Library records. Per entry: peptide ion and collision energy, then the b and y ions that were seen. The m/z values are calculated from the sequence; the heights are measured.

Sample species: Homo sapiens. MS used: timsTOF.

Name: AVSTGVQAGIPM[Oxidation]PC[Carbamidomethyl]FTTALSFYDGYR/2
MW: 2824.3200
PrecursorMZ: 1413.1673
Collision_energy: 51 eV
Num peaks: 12
395.204 52 y3
510.231 79 y4
673.294 23 y5
714.378 40 b8
771.400 100 b9
820.362 40 y6
884.484 58 b10
907.394 50 y7
1020.479 69 y8
1091.516 22 y9
1128.572 28 b12
1532.724 25 b15

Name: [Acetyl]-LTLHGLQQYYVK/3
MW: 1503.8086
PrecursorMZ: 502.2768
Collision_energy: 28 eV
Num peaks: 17
254.150 93 b4^2
403.232 46 b7^2
409.245 72 y3
499.769 26 y8^2
507.293 59 b4
564.314 58 b5
568.298 100 y9^2
572.308 36 y4
624.840 71 y10^2
675.364 67 y11^2
677.398 34 b6
700.366 55 y5
805.457 56 b7
828.425 78 y6
933.515 34 b8
998.531 56 y8
1096.579 37 b9

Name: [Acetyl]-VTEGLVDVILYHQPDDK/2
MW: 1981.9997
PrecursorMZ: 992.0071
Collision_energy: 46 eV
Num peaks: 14
372.177 43 b3
429.198 59 b4
474.219 47 y4
542.282 100 b5
641.350 39 b6
739.337 34 y6
756.377 65 b7
855.446 19 b8
902.400 29 y7
968.530 60 b9
1015.484 38 y8
1227.637 29 y10
1441.732 30 y12
1509.795 36 b13

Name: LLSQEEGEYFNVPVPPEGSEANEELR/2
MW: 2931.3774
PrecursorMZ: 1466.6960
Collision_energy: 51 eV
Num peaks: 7
700.351 41 b6
886.415 61 b8
1004.464 41 y9
1196.547 100 b10
1327.612 69 y12
1409.658 33 b12
1523.734 63 y14

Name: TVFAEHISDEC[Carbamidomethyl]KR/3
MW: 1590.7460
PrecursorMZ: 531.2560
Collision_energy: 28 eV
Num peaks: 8
522.748 78 y8^2
592.287 86 y4
622.788 100 y10^2
696.322 92 y11^2
707.314 93 y5
794.346 59 y6
907.430 24 y7
1044.489 42 y8

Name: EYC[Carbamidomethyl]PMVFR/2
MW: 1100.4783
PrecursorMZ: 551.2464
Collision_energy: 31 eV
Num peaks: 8
293.113 12 b2
322.187 18 y2
421.256 26 y3
453.144 5 b3
552.296 38 y4
649.349 100 y5
809.380 34 y6
972.443 6 y7

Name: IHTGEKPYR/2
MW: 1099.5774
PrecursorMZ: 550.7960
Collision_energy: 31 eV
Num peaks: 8
251.150 49 b2
352.198 44 b3
409.219 21 b4
435.235 93 y3
563.330 34 y4
749.394 83 y6
850.442 100 y7
987.501 19 y8

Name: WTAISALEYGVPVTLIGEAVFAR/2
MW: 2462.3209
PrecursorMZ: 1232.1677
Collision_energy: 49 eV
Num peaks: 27
246.156 22 y2
288.134 47 b2
359.171 13 b3
393.224 55 y3
472.255 21 b4
492.293 24 y4
559.287 42 b5
563.330 39 y5
630.325 55 b6
692.373 25 y6
743.409 36 b7
749.394 46 y7
862.478 45 y8
872.451 85 b8
975.562 14 y9
1035.515 60 b9
1076.610 28 y10
1092.536 71 b10
1175.678 48 y11
1191.604 94 b11
1272.731 100 y12
1288.657 10 b12
1371.799 27 y13
1387.726 16 b13
1428.821 33 y14
1488.773 20 b14
1591.884 17 y15

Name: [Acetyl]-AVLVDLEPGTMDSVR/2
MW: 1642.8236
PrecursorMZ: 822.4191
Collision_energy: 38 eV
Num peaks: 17
213.123 48 b2
326.207 89 b3
361.219 29 y3
425.276 33 b4
476.246 20 y4
540.303 50 b5
607.287 28 y5
653.387 73 b6
765.356 42 y7
782.429 23 b7
862.409 100 y8
936.504 29 b9
991.451 46 y9
1104.535 33 y10
1219.562 32 y11
1318.631 25 y12
1431.715 42 y13

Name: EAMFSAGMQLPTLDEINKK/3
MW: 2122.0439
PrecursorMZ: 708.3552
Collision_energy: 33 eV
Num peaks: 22
332.127 43 b3
373.706 100 y6^2
389.251 51 y3
479.196 32 b4
529.298 82 y9^2
566.228 35 b5
585.840 59 y10^2
631.377 47 y5
637.265 31 b6
694.286 48 b7
743.900 64 y13^2
746.404 33 y6
779.419 55 y14^2
822.935 99 y15^2
825.327 78 b8
859.488 66 y7
896.469 50 y16^2
953.386 81 b9
960.536 75 y8
961.989 60 y17^2
1057.589 58 y9
1298.731 71 y11

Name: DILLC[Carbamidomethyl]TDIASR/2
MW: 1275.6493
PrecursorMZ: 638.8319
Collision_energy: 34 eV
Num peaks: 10
342.202 55 b3
446.272 59 y4
455.286 82 b4
561.299 43 y5
615.317 57 b5
662.347 41 y6
822.377 100 y7
935.461 38 y8
1015.513 41 b9
1048.546 26 y9

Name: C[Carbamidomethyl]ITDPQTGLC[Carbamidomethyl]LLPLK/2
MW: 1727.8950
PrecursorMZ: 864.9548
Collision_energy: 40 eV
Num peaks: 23
260.197 20 y2
274.122 26 b2
357.250 100 y3
375.170 35 b3
470.334 17 y4
490.197 68 b4
583.418 19 y5
587.249 10 b5
715.308 31 b6
743.448 33 y6
816.356 17 b7
856.532 6 y7
873.377 30 b8
913.554 28 y8
986.461 18 b9
1014.602 23 y9
1142.660 15 y10
1146.492 10 b10
1239.713 18 y11
1259.576 16 b11
1354.740 13 y12
1372.660 20 b12
1455.788 16 y13